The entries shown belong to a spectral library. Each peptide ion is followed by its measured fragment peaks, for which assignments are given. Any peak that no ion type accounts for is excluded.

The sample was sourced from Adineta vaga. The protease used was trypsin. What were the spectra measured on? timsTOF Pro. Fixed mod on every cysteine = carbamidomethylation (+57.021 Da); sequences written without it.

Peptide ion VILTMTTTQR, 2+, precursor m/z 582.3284
(303.178, 484) [y2]
(326.246, 309) [b3]
(404.226, 742) [y3]
(409.279, 505) [b4-H2O]
(467.245, 742) [y8-H2O(2+)]
(505.274, 1151) [y4]
(573.820, 424) [prec-NH3(2+)]
(606.320, 5605) [y5]
(737.363, 6484) [y6]
(820.389, 401) [y7-H2O]
(821.381, 313) [y7-NH3]
(822.389, 313) [y7-NH3 13C]
(838.412, 9814) [y7]
(933.478, 840) [y8-H2O]
(951.493, 10000) [y8]
(1064.576, 716) [y9]
Match probability: 99%

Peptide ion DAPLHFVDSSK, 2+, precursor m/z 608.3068
(284.126, 1213) [b3]
(303.167, 1251) [y3-H2O]
(321.176, 2389) [y3]
(384.202, 751) [int(HFV)]
(410.205, 5215) [y7(2+)]
(436.202, 997) [y4]
(495.275, 492) [int(PLHF)]
(499.228, 1570) [int(HFVD)]
(506.271, 1171) [y9-H2O(2+)]
(515.273, 9097) [y9(2+)]
(517.259, 709) [y5-H2O]
(534.270, 1647) [b5]
(535.269, 3611) [y5]
(550.789, 1841) [y10(2+)]
(594.340, 1412) [int(PLHFV)]
(653.343, 649) [a6]
(665.324, 573) [y6-NH3]
(681.339, 1765) [b6]
(682.344, 7119) [y6]
(709.369, 1938) [int(PLHFVD)]
(780.405, 598) [b7]
(819.399, 10000) [y7]
(895.432, 1871) [b8]
(914.465, 607) [y8-H2O]
(932.483, 3687) [y8]
(1029.534, 1676) [y9]
Match probability: 99%

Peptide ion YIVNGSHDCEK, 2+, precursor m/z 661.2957
(249.160, 5459) [a2]
(258.145, 311) [y2-H2O]
(277.155, 3154) [b2]
(376.226, 1030) [b3]
(397.148, 356) [int(GSHD)]
(416.668, 330) [y7(2+)]
(436.188, 1014) [y3]
(465.179, 661) [y8-NH3(2+)]
(473.691, 1180) [y8(2+)]
(515.212, 856) [b9-NH3(2+)]
(523.224, 5669) [y9(2+)]
(551.214, 2593) [y4]
(571.251, 750) [y10-NH3(2+)]
(579.765, 1896) [y10(2+)]
(652.295, 548) [prec-H2O(2+)]
(652.784, 2102) [prec-NH3(2+)]
(670.258, 506) [y5-H2O]
(688.272, 2913) [y5]
(775.302, 1757) [y6]
(814.313, 654) [y7-H2O]
(832.327, 5981) [y7]
(928.361, 597) [y8-H2O]
(929.344, 1979) [y8-NH3]
(946.369, 10000) [y8]
(1027.420, 1183) [y9-H2O]
(1028.415, 1395) [y9-H2O 13C]
(1045.438, 9399) [y9]
(1158.517, 582) [y10]
(1175.481, 490) [b10]
Match probability: 99%